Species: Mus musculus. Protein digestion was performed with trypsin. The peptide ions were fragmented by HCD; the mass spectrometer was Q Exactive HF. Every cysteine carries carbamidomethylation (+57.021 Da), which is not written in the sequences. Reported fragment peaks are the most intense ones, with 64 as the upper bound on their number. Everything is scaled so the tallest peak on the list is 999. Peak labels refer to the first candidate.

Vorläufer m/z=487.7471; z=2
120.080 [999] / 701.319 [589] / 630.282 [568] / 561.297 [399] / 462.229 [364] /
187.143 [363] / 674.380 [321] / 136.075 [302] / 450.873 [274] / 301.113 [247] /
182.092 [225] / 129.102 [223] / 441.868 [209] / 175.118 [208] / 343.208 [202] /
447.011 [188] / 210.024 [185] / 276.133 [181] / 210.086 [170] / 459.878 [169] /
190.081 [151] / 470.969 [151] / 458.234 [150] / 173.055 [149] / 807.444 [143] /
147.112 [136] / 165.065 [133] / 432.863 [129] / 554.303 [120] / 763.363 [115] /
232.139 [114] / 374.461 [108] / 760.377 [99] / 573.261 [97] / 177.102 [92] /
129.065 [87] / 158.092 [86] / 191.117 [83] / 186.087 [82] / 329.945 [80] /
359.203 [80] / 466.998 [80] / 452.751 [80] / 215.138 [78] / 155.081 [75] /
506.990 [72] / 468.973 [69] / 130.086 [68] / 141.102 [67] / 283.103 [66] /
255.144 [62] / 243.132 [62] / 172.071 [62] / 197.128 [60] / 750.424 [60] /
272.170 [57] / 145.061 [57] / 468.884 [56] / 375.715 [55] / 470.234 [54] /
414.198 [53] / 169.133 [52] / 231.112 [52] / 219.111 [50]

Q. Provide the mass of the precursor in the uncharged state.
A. First m/z − 1.00728, then × 2: 973.480 Da.

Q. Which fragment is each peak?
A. y1 (175.118) | y2 (232.139) | y4 (462.229) | y5 (561.297) | y6 (674.380) | b2 (173.055) | b3 (301.113) | b4 (414.198) | y1-NH3 (158.092) | b3-H2O (283.103) | a2 (145.061)

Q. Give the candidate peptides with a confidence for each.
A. DGQLVTEGR
Conf.: 99%
Next best: none

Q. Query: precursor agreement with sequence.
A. Calculated m/z: 487.7487; error: -3.3 ppm.

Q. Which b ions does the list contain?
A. b2, b3 and b4.

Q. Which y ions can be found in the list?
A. y1, y2, y4, y5 and y6.